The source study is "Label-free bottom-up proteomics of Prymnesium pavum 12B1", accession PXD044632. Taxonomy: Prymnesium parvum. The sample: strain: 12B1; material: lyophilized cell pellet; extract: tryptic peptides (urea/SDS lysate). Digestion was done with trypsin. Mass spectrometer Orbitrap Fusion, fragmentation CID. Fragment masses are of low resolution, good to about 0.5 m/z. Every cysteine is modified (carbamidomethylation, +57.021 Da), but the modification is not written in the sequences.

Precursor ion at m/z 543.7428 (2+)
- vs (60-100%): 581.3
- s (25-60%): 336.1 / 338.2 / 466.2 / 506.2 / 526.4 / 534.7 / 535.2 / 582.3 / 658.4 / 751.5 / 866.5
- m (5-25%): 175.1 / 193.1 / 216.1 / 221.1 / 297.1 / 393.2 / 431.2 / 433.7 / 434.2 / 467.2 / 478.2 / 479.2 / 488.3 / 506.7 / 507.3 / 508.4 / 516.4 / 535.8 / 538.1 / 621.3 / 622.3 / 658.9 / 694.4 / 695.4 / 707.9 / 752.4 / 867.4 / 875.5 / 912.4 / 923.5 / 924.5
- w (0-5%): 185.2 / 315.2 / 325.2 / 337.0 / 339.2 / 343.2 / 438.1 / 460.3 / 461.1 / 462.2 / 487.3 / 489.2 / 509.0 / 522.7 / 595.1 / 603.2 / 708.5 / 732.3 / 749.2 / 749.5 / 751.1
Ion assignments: 175.1 y1; 193.1 a2; 221.1 b2; 336.1 b3; 338.2 y2; 393.2 b4; 433.7 y7++; 466.2 y3; 467.2 y3 13C; 478.2 a5; 488.3 b5-H2O; 489.2 b5-H2O 13C; 506.2 b5; 534.7 precursor-H2O++; 581.3 y4; 582.3 y4 13C; 603.2 b6-H2O; 621.3 b6; 622.3 b6 13C; 694.4 y5; 695.4 y5 13C; 732.3 b7-NH3; 751.5 y6; 752.4 y6 13C; 866.5 y7; 867.4 y7 13C; 912.4 b8; 923.5 y8; 924.5 y8 13C
Top hit: YGDGLDQYR
Match confidence: high, 99%
PTMs: none; Theoretical neutral mass: 1085.4778 Da; Precursor error: -6.2 ppm; Bonds covered: 8 of 8; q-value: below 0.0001; Protein: Inorganic diphosphatase (AB1Y20_015178, A0AB34JZM8); Protein's organism: Prymnesium parvum; Observed mass: 1085.471 Da; Residues whose order the peaks leave open: none